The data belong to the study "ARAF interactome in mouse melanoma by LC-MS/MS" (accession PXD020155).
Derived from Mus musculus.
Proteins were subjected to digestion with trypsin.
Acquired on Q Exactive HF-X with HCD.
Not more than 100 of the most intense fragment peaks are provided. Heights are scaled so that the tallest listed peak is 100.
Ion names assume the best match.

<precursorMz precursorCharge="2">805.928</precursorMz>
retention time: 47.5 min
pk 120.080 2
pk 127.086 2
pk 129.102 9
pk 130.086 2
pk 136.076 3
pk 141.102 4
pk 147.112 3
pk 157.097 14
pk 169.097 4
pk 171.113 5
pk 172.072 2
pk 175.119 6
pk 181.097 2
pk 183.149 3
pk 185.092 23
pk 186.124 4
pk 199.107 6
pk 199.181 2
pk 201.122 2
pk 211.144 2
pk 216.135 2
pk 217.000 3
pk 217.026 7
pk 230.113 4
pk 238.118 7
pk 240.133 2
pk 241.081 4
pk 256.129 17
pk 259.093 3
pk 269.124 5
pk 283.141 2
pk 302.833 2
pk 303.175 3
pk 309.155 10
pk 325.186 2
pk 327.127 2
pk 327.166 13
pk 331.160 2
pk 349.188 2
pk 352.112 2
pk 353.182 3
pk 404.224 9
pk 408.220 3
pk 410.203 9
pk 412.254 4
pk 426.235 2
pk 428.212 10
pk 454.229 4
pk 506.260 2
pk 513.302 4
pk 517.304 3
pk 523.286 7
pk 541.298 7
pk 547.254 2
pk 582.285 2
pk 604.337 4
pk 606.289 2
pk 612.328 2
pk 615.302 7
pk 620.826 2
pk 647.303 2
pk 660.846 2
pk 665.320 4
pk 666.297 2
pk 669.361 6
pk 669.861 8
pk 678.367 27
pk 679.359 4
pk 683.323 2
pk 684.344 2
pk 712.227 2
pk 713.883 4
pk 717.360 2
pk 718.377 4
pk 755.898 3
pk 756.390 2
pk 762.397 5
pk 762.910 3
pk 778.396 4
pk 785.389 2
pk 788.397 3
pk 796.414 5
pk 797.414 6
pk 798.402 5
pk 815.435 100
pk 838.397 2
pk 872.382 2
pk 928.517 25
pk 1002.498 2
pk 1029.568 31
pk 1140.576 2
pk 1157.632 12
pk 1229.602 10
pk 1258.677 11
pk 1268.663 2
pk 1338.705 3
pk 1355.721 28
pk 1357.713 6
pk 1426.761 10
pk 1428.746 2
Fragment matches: y1 +R 175.119 | y2 +Q 303.175 | y3 +T 404.224 | y4 +I 517.304 | y5 +S 604.337 | y6 +N 718.377 | y7 +P 815.435 | y7(2+) 408.220 | y8 +L 928.517 | y9 +T 1029.568 | y10 +Q 1157.632 | y11 +T 1258.677 | y12 +P 1355.721 | y12(2+) 678.367 | y13 +A 1426.761 | y13(2+) 713.883 | y14(2+) +P 762.397 | b2 +SP 185.092 | b3 +A 256.129 | b4 +P 353.182 | b5 +T 454.229 | b6 +Q 582.285 | b7 +T 683.323 | b8 +L 796.414 | y7-NH3 798.402 | y11-H2O(2+) 620.826 | y12-NH3 1338.705 | y12-H2O(2+) 669.361 | y12-NH3(2+) 669.861 | b3-H2O 238.118 | b7-H2O 665.320 | b7-NH3 666.297 | b8-H2O 778.396 | a2 157.097 | a4 325.186 | a5 426.235 | parent-NH3(2+) 797.414 | PA-CO internal 141.102 | PA internal 169.097 | PT-CO internal 171.113 | PT-H2O internal 181.097 | LP-CO internal 183.149 | PT internal 199.107 | SI internal 201.122 | LP internal 211.144 | TQ internal 230.113 | PTQ-H2O internal 309.155 | PTQ internal 327.166 | TQT internal 331.160 | PTQT internal 428.212 | PTQTL internal 541.298
Peptide call: SPAPTQTLPNSITQR [confident, 99%]
PTMs: none; Molecular formula: C68H115N21O24; Explained intensity: 76%; Cleavages seen: 14 of 14; Observed mass: 1609.841 Da; Specificity: one end was not made by the enzyme